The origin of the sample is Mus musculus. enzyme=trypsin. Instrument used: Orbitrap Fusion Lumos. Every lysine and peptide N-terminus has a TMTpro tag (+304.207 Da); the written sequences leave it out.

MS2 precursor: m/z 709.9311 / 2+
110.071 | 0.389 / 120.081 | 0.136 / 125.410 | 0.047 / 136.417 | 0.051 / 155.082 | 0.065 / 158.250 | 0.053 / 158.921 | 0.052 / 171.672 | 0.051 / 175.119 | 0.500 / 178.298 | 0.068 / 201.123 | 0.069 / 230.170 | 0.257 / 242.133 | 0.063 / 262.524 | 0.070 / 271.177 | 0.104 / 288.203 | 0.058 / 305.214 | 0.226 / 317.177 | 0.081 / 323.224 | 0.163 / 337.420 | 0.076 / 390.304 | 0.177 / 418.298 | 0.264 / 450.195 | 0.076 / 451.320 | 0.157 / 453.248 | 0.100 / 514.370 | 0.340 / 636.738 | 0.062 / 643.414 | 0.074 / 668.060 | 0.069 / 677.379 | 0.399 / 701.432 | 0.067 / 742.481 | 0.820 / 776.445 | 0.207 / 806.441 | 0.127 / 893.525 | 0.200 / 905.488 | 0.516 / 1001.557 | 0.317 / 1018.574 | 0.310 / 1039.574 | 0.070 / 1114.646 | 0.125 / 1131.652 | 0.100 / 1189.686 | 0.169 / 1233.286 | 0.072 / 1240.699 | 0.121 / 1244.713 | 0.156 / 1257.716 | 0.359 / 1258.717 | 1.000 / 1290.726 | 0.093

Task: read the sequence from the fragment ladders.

Given a precursor m/z of 709.9311 and a charge of 2+, the neutral mass equals 1417.848 Da.

y ions in order from the C-terminus, measured from water plus a proton (19.018):
y1 175.119: +156.101 = R
y2 288.203: +113.084 = L/I
y4 514.370: +226.167 = tentatively L/I + L/I
y5 643.414: +129.044 = E
y6 742.481: +99.067 = V
y ion 1001.557: +259.076 = a gap, left open
From the final y ion to the whole peptide (MH+): 417.30 = L/I with the terminal +304.21

b-ion series, N-terminus onward, starting at 1.007 (a proton):
b1 418.298: +417.291 = L/I with the terminal +304.21
b ion 677.379: +259.081 = possibly M + Q (order not shown)
b ion 776.445: +99.066 = V
b ion 905.488: +129.043 = E
b ion 1018.574: +113.086 = L/I
b ion 1131.652: +113.078 = L/I
Last b ion to whole peptide (MH+, less water): 269.19 = possibly L/I + R (order not shown)

Partial sequence: L<gap 259.081>VELLLR. L = Leu or Ile.

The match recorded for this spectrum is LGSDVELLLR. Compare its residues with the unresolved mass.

259.081 = GSD (calculated 259.080)
Total: 1417.847 Da calculated, 1417.848 Da from the precursor.

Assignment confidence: 99%
Explained peaks: {"175.119": "y1", "271.177": "y2-NH3", "288.203": "y2", "305.214": "whole tag", "390.304": "a1", "418.298": "b1", "514.370": "y4", "643.414": "y5", "677.379": "b4", "742.481": "y6", "776.445": "b5", "905.488": "b6", "1001.557": "y9", "1018.574": "b7", "1131.652": "b8"}